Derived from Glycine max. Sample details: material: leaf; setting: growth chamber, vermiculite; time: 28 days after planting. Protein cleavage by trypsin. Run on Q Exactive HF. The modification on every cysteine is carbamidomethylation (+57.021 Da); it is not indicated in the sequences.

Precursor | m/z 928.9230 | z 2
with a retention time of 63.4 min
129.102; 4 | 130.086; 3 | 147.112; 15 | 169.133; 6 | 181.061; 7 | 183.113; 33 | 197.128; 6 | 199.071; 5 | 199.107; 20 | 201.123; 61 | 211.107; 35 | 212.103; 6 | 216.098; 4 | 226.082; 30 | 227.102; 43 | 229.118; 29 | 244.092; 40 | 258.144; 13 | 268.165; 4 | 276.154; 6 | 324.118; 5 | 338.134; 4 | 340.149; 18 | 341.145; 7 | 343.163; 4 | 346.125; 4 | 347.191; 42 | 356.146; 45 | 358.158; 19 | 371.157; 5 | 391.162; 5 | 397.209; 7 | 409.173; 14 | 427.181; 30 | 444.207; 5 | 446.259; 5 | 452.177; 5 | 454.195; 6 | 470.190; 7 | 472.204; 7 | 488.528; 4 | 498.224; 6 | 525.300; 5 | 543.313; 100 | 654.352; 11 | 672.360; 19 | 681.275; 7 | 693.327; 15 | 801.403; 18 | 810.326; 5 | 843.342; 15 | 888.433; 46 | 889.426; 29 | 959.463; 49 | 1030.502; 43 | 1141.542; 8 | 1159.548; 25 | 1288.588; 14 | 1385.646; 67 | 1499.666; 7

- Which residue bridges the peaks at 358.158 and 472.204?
  gap=114.046; residue=asparagine (N); residue mass=114.043

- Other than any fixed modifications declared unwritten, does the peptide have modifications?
  Modifications to report: none.

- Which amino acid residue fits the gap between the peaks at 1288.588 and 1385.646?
  Here the gap is 97.058, a match for proline (P) with its residue mass of 97.053.

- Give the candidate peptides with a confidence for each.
  EVENPEEAASEEPVAEK (prob. 0.99)

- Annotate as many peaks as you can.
  129.10 y1-H2O, 130.09 y1-NH3, 147.11 y1, 169.13 internal-PV-CO, 197.13 internal-PV, 199.11 internal-PE-CO, 201.12 a2, 211.11 b2-H2O, 212.10 internal-NP, 216.10 internal-EN-CO, 226.08 internal-EN-H2O, 227.10 internal-PE, 229.12 b2, 244.09 internal-EN, 258.14 y2-H2O, 268.17 internal-PVA, 276.15 y2, 338.13 internal-PEE-H2O, 340.15 b3-H2O, 341.15 internal-ENP, 343.16 internal-VEN, 346.13 internal-SEE, 347.19 y3, 356.15 internal-PEE, 358.16 b3, 397.21 internal-EPVA, 427.18 internal-PEEA, 444.21 a4, 446.26 y4, 454.20 b4-H2O, 470.19 internal-ENPE, 472.20 b4, 525.30 y5-H2O, 543.31 y5, 654.35 y6-H2O, 672.36 y6, 681.28 b6-NH3, 693.33 y13^2, 801.40 y7, 810.33 b7-NH3, 888.43 y8, 959.46 y9, 1030.50 y10, 1141.54 y11-H2O, 1159.55 y11, 1288.59 y12, 1385.65 y13, 1499.67 y14

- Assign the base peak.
  m/z 543.313 is y5: the last 5 residues (PVAEK), charge 1+.